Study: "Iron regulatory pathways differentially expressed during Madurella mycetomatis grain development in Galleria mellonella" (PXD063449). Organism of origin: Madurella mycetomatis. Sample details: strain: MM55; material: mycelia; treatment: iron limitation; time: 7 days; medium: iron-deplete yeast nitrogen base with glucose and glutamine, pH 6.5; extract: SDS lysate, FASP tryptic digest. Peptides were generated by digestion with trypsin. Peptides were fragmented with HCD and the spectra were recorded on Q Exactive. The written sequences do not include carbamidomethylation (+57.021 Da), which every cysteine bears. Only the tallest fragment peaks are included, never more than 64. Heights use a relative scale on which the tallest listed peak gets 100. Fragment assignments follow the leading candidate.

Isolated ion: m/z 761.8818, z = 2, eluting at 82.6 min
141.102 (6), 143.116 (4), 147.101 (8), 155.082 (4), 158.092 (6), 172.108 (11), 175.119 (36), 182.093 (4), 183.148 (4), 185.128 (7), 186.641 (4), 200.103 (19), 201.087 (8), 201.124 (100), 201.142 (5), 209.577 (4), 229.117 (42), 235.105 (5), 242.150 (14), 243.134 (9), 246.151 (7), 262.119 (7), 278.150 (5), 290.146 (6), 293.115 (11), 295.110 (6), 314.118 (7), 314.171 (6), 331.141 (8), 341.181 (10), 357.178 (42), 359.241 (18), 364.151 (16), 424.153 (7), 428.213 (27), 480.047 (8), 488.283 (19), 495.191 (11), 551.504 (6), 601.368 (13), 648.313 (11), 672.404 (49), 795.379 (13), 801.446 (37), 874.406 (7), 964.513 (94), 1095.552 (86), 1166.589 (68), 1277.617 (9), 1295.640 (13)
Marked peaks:
175.12: y1
359.24: y3
488.28: y4
601.37: y5
672.40: y6
801.45: y7
964.51: y8
1095.55: y9
1166.59: y10
229.12: b2
357.18: b3
428.21: b4
1277.62: b11
158.09: y1-NH3
201.12: a2
172.11: int(QA-CO)
185.13: int(AI)
200.10: int(QA)
201.09: int(EA)
242.15: int(LQ)
243.13: int(IE)
293.12: int(YE)
295.11: int(MY)
314.17: int(EAI)
331.14: int(QAM)
364.15: int(YEA)
424.15: int(MYE)
495.19: int(AMYE)
Peptide call: DLQAMYEAIELAR
How sure: high, 99%
Modifications: none
Monoisotopic mass: 1521.7497 Da
Precursor mass error: -0.4 ppm
Share of listed intensity explained: 84%
Cleavages seen: 11 of 12
Organism: Madurella mycetomatis